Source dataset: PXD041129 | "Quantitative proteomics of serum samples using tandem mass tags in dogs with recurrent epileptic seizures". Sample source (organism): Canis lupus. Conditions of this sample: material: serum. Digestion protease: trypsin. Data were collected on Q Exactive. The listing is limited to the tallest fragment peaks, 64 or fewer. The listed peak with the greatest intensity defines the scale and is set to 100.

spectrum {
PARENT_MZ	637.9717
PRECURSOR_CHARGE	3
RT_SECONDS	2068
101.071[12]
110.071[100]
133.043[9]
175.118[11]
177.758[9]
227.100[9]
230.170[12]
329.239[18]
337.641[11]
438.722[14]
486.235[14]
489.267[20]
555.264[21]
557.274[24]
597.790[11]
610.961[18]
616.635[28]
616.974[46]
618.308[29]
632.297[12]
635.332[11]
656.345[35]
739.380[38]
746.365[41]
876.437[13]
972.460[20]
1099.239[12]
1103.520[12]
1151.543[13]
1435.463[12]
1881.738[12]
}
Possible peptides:
1) (+229.16)-VC(+57.02)EQPEHM(+15.99)VAHSSR, 0.99
Precursor error: +0.1 ppm; Matched intensity: 79%; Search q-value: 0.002; Protein: Alpha-2-macroglobulin (A2M, A0A8C0PDB0); Residues: 690-703; Protein's organism: Canis lupus
What each peak is: 101.071 [Q immonium], 110.071 [H immonium], 133.043 [C(cam) immonium], 175.118 [y1], 227.100 [internal PE], 230.170 [intact tag], 329.239 [b1], 486.235 [y4], 489.267 [b2], 555.264 [b7^2], 557.274 [y5], 616.635 [parent-64^3], 616.974 [parent-64^3 13C], 618.308 [b3], 632.297 [parent-17^3], 656.345 [y6], 739.380 [y7-64], 746.365 [b4], 876.437 [y8-64], 972.460 [b6]